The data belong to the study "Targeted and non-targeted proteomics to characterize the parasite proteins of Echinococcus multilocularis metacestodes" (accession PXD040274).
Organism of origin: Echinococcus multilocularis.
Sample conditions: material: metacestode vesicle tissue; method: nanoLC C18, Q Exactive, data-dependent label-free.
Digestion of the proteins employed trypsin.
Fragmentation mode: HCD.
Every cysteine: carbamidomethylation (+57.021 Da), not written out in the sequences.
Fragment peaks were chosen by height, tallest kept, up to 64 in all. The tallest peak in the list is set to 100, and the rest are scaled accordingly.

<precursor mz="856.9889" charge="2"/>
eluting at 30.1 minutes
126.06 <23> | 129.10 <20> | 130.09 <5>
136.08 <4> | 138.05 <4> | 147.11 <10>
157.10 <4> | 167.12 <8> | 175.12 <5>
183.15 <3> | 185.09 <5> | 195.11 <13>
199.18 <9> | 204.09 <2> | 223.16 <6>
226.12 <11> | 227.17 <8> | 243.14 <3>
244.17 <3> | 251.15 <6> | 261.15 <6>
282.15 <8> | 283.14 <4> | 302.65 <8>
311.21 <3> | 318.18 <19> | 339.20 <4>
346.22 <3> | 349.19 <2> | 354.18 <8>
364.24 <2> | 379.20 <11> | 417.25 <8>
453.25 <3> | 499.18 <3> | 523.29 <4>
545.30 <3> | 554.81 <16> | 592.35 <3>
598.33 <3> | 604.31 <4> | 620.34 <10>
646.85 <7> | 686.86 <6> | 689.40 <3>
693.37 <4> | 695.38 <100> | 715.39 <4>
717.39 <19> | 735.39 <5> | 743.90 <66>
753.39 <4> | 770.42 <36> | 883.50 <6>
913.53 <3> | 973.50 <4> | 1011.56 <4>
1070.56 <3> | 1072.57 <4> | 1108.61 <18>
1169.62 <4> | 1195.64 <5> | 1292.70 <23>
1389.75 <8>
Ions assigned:
y1 147.11
y2 261.15
y3 318.18
y4 417.25
y5 545.30
y7 770.42
y8 883.50
y10 1011.56
y11 1108.61
y11²⁺ 554.81
y12 1195.64
y12²⁺ 598.33
y13 1292.70
y13²⁺ 646.85
y14 1389.75
y14²⁺ 695.38
y15²⁺ 743.90
b2 227.17
y1-H2O 129.10
y1-NH3 130.09
y2-H2O 243.14
y7-NH3 753.39
y14-NH3²⁺ 686.86
y15-NH3²⁺ 735.39
a2 199.18
internal VG 157.10
internal PP-CO 167.12
internal PS 185.09
internal PP 195.11
internal PQ 226.12
internal PPS 282.15
internal LPQ 339.20
internal PQQ 354.18
internal PPPS 379.20
internal PQQV 453.25
internal PSPGAL 523.29
Suggested sequence: LLPPPSPGALPQQVGNK
Confidence: 0.99
Calculated monoisotopic mass: 1711.9621 Da; Mass error: +0.7 ppm; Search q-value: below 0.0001; Protein's organism: Echinococcus multilocularis; Order taken from the database: G8-A9, P11-Q12